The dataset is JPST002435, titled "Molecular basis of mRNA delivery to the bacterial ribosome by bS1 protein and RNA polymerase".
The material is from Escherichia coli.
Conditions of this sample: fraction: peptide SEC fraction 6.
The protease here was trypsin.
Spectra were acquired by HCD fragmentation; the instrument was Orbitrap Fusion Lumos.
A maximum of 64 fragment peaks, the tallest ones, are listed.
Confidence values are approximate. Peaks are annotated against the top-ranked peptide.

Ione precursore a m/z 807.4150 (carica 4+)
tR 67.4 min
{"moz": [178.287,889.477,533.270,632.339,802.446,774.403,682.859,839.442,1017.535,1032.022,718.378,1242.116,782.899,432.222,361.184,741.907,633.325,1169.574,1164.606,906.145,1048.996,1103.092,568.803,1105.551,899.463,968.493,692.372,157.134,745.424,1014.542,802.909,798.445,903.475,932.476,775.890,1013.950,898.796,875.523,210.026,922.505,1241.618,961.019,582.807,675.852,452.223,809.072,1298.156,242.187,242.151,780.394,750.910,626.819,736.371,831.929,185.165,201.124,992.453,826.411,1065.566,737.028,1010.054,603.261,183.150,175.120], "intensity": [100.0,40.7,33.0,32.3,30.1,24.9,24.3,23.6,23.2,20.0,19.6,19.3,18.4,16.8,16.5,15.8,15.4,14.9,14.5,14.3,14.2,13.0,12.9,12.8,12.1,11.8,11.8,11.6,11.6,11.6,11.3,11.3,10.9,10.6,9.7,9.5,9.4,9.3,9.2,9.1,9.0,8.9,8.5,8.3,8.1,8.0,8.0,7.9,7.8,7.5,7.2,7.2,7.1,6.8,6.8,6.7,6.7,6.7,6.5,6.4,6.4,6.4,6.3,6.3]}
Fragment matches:
175.12  y1+
361.18  y3+
432.22  y4+
533.27  y5+
632.34  y6+
745.42  y7+
802.45  y8+
889.48  y9+
1017.54  y10+
1164.61  y11+
582.81  y11++
831.93  y15++
922.51  b8+
1065.57  b9+
568.80  b10++
633.33  b11++
682.86  b12++
718.38  b13++
782.90  b14++
839.44  b15++
903.48  b16++
1032.02  b18++
1105.55  b19++
809.07  b21+++
1241.62  b22++
1298.16  b23++
898.80  b24+++
932.48  b25+++
802.91  precursor-H2O++++
201.12  int. IS
242.15  int. IQ
1242.12  b22++ 13C
ID: KHE(me)IISEAE(me)AEVAEIQEQFQSGLVTAGER - 0.35; or KHEIISE(me)AE(me)AEVAEIQEQFQSGLVTAGER - 0.35; or K(me)HEIISEAE(me)AEVAEIQEQFQSGLVTAGER - 0.05; or KHE(me)IISE(me)AEAEVAEIQEQFQSGLVTAGER - 0.05
The site of the modification is ambiguous.
Protein match: DNA-directed RNA polymerase subunit beta' (rpoC, P0A8T8)
Position in protein: 650-678